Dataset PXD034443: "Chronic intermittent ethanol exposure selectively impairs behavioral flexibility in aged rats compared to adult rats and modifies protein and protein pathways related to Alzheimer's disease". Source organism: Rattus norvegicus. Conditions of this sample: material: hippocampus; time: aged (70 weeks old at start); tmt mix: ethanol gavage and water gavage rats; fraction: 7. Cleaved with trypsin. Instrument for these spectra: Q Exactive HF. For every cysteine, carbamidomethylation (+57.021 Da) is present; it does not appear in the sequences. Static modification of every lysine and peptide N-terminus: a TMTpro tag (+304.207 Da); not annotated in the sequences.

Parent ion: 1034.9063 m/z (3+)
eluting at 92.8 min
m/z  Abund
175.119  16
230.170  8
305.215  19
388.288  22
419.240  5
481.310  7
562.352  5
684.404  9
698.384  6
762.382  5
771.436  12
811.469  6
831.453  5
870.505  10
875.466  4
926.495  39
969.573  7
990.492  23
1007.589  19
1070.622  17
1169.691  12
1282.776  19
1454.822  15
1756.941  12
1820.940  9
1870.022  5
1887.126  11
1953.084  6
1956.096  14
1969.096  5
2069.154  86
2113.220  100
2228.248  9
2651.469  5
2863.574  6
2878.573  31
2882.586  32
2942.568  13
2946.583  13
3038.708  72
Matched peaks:
175.119,y1
305.215,whole tag
684.404,y6
698.384,b3-CH4SO
762.382,b3
771.436,y7
811.469,b4-CH4SO
831.453,PEKGD internal
870.505,y8
875.466,b4
926.495,b5-CH4SO
969.573,y9
990.492,b5
1070.622,y10
1169.691,y11
1282.776,y12
1454.822,y14
1756.941,b10-CH4SO
1820.940,b10
1870.022,b11-CH4SO
1887.126,y15
1969.096,b12-CH4SO
2113.220,y17
2228.248,y18
2651.469,y21
Top candidate: M(+15.99)FYIDPEKGDIVTVVSPALLDR, probability 0.99
PTMs: oxidation on M1 | Monoisotopic mass: 3101.6968 Da | Bonds covered: 14 of 21 | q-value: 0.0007 | Protein match: Cadherin-13 (Cdh13, F1M7X3) | Residues: 328-349 | Neutral mass: 3101.697 Da